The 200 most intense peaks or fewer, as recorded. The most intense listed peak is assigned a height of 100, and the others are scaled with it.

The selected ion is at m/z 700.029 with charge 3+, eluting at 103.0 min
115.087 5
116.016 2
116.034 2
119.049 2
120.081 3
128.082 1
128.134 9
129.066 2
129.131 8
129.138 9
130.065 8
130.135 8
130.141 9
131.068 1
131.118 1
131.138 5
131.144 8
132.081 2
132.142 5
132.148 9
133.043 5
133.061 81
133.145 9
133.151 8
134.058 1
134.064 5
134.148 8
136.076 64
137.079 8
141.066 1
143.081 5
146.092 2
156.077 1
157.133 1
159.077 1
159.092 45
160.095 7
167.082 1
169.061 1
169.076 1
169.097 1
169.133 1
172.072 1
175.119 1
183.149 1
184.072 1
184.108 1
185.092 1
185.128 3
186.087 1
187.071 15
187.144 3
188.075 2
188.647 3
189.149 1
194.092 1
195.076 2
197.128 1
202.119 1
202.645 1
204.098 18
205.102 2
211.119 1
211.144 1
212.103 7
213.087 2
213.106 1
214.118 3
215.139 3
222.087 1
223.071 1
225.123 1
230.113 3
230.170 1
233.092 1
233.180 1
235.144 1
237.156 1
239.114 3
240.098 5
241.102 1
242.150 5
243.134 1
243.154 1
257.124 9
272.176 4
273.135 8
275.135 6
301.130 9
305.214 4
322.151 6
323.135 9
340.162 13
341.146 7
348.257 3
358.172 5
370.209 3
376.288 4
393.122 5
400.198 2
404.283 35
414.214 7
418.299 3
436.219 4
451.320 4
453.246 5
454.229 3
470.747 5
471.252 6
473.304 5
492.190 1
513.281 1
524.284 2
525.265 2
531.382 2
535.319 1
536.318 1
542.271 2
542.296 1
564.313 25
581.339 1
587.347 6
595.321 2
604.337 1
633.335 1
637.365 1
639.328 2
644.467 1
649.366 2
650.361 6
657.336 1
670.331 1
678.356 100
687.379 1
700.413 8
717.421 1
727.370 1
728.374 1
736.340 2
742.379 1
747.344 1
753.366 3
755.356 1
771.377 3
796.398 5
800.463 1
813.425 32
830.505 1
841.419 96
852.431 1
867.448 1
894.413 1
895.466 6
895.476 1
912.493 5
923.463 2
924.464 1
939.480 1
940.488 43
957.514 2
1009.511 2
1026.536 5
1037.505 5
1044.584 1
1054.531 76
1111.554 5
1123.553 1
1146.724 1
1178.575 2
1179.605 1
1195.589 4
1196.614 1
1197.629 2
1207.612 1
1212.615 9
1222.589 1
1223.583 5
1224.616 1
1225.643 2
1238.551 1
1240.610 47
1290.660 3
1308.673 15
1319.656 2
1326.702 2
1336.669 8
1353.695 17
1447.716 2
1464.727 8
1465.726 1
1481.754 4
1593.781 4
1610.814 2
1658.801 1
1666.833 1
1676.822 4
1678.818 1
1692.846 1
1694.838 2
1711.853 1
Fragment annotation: 115.09 internal AA-CO | 116.03 y1-NH3 | 128.13 tag reporter | 129.13 tag reporter | 129.14 tag reporter | 130.14 tag reporter | 130.14 tag reporter | 131.14 tag reporter | 131.14 tag reporter | 132.14 tag reporter | 132.15 tag reporter | 133.04 Imm-C(cam) | 133.15 tag reporter | 133.15 tag reporter | 134.15 tag reporter | 136.08 Imm-Y | 137.08 Imm-Y 13C | 143.08 internal AA | 157.13 internal IA-CO | 159.09 Imm-W | 160.10 Imm-W 13C | 185.13 internal IA | 186.09 y2-H2O | 187.07 y2-NH3 | 187.14 internal TI-CO | 188.08 y2-NH3 13C | 197.13 internal TI-H2O | 202.12 internal QT-CO | 204.10 y2 | 205.10 y2 13C | 212.10 internal QT-H2O | 213.11 internal QT-H2O 13C | 214.12 internal VN | 215.14 internal TI | 230.11 internal QT | 242.15 internal IQ | 243.15 internal IQ 13C | 257.12 y3-H2O | 273.14 internal NW-CO | 275.14 y3 | 301.13 internal NW | 305.21 tag ion | 340.16 internal QQT-H2O | 358.17 internal QQT | 370.21 y4-H2O | 376.29 a1 | 400.20 internal VNW | 404.28 b1 | 414.21 internal NWI | 471.25 y5-H2O | 513.28 internal VNWI | 536.32 a2 | 542.27 internal NWIQ | 564.31 b2 | 650.36 a3 | 678.36 b3 | 727.37 y7-H2O | 813.43 a4 | 841.42 b4 | 912.49 a5 | 923.46 b5-NH3 | 924.46 b5-NH3 13C | 940.49 b5 | 1026.54 y9-H2O | 1037.51 b6-NH3 | 1054.53 b6 | 1212.62 a7 | 1222.59 b7-H2O | 1223.58 b7-NH3 | 1240.61 b7 | 1336.67 b8-NH3 | 1353.70 b8 | 1464.73 b9-NH3 | 1465.73 b9-NH3 13C | 1481.75 b9 | 1692.85 b11-H2O
Assignment: [TMTpro]-VC[Carbamidomethyl]NYVNWIQQTIAAN - confident
Mods: a TMTpro tag on the N-terminus and carbamidomethylation on C2
Calculated monoisotopic mass: 2097.0638 Da
Backbone bonds with an ion: 11 of 14
Protein match: Trypsin (P00761)
Precursor neutral mass: 2097.065 Da

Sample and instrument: The sample is from Rattus norvegicus. Sample conditions: material: hippocampus; time: aged (70 weeks old at start); tmt mix: ethanol gavage and water gavage rats; fraction: 18. Cleavage enzyme: trypsin. Analysis was carried out on Q Exactive HF.